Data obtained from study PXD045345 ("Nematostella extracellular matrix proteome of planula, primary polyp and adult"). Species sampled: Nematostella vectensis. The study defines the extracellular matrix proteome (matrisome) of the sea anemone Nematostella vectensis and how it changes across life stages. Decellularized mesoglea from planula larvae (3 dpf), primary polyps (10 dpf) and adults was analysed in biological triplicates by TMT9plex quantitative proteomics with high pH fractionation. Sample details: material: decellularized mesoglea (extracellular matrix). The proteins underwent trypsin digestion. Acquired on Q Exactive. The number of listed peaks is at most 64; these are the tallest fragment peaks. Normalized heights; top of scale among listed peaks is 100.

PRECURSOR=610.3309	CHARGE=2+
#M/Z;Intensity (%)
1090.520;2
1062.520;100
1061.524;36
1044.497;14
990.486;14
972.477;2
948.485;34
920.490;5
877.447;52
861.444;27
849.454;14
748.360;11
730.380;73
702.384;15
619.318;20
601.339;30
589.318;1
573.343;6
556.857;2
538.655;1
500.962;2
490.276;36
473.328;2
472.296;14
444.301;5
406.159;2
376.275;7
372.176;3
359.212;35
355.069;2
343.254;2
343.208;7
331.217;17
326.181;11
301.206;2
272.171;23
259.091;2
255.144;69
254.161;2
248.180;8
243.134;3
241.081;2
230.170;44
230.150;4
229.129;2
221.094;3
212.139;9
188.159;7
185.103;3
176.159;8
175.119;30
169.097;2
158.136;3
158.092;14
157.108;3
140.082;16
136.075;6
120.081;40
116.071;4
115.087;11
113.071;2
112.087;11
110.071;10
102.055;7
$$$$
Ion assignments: 175.12 y1, 272.17 y2, 343.21 y3, 490.28 y4, 619.32 y5, 748.36 y6, 861.44 y7, 359.21 b1, 472.30 b2, 601.34 b3, 730.38 b4, 877.45 b5, 948.49 b6, 157.11 y1-H2O, 158.09 y1-NH3, 254.16 y2-H2O, 255.14 y2-NH3, 326.18 y3-NH3, 331.22 a1, 444.30 a2, 573.34 a3, 702.38 a4, 849.45 a5, 920.49 a6, 169.10 internal AP, 241.08 internal EE-H2O, 243.13 internal IE, 259.09 internal EE, 372.18 internal IEE, 406.16 internal EEF, 102.06 immonium E, 112.09 immonium R-NH3, 120.08 immonium F, 230.17 cleaved tag
Rank 1: (tmt)-EIEEFAPR, confident
Chemical formula: C52[13C]4H87N12[15N]O17
Calculated mass: 1218.6447 Da
Precursor mass error: +2.1 ppm
Backbone bonds with an ion: 7 of 7
Species: Nematostella vectensis
Neutral mass: 1218.647 Da